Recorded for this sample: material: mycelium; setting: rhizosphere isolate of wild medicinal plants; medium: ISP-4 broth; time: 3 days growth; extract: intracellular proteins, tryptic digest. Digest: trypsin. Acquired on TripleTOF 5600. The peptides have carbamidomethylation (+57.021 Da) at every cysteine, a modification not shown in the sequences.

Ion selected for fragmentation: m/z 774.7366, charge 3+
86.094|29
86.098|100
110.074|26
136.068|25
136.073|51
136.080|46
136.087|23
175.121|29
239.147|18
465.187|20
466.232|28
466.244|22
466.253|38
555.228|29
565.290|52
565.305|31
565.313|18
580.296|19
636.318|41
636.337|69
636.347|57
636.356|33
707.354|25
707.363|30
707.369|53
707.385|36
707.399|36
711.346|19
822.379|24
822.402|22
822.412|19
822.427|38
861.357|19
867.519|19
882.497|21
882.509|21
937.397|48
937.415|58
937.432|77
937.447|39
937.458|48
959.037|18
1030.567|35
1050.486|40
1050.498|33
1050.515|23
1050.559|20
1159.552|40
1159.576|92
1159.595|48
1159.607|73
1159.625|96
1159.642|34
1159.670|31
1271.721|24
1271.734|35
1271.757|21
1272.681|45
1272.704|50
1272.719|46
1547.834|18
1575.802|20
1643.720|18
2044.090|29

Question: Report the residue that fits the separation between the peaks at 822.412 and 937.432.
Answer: The peaks are 115.020 apart, matching aspartate (D) with residue mass 115.027.

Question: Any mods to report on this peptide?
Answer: No, nothing to report.

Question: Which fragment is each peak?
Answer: y1 (175.121); y4 (466.244); y5 (565.313); y6 (636.347); y7 (707.385); y8 (822.412); y9 (937.432); y10 (1050.515); y13(2+) (711.346); y17(2+) (959.037); b8 (1030.567); b9 (1159.607); b10 (1272.704); immonium L/I (86.098); immonium Y (136.073)

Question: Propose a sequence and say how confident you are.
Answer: YNQLLRIEEILDDAAVYAGR - confident, 99%